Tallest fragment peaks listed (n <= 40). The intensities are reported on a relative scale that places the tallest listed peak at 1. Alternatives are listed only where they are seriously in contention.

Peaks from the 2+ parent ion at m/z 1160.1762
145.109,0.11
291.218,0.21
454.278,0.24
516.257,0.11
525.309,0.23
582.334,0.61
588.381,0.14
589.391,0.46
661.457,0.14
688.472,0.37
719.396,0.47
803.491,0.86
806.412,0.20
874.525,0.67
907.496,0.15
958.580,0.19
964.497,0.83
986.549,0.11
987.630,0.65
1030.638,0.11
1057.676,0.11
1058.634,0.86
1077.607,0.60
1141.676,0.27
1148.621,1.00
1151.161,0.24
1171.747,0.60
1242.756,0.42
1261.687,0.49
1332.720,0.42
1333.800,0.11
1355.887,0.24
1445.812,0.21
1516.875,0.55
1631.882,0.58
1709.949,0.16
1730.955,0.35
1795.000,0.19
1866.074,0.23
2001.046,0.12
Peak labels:
  291.218 y(1) +K[iTRAQ4plex]
  454.278 y(2) +Y
  525.309 y(3) +A
  582.334 y(4) +G
  719.396 y(5) +H
  806.412 y(6) +S
  964.497 y(8) +GT
  1148.621 y(10) +AI
  1261.687 y(11) +I
  1332.720 y(12) +A
  1445.812 y(13) +L
  1516.875 y(14) +A
  1631.882 y(15) +D
  1730.955 y(16) +V
  589.391 b(3) +[iTRAQ4plex]-ATK[iTRAQ4plex]
  688.472 b(4) +V
  803.491 b(5) +D
  874.525 b(6) +A
  1058.634 b(8) +LA
  1171.747 b(9) +I
  1242.756 b(10) +A
  1795.000 b(16)
  1866.074 b(17) +A
  1151.161 prec-H2O++
  145.109 whole tag
Best candidate: [iTRAQ4plex]-ATK[iTRAQ4plex]VDALAIAIGTSHGAYK[iTRAQ4plex]
Estimated confidence: 99%
Mods: an iTRAQ 4-plex tag on the N-terminus, an iTRAQ 4-plex tag on K3 and an iTRAQ 4-plex tag on K19 | Elemental formula: C96[13C]9H175N26[15N]3O29 | Monoisotopic mass: 2318.3324 Da | Error: +2.4 ppm | Backbone bonds with an ion: 15 of 18 | Precursor neutral mass: 2318.338 Da | Order taken from the database: A1-K3, G12-T13

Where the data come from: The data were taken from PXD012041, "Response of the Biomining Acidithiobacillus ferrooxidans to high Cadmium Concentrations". Sample source (organism): Acidithiobacillus ferrooxidans ATCC 53993. Sample details: strain: ATCC 53993; material: cells; itraq mix: control (114), adapted to 100 mM CdSO4 (115), 60 min shock in 75 mM CdSO4 (116). The peptides result from digestion with trypsin. The peptides were measured on TripleTOF 5600.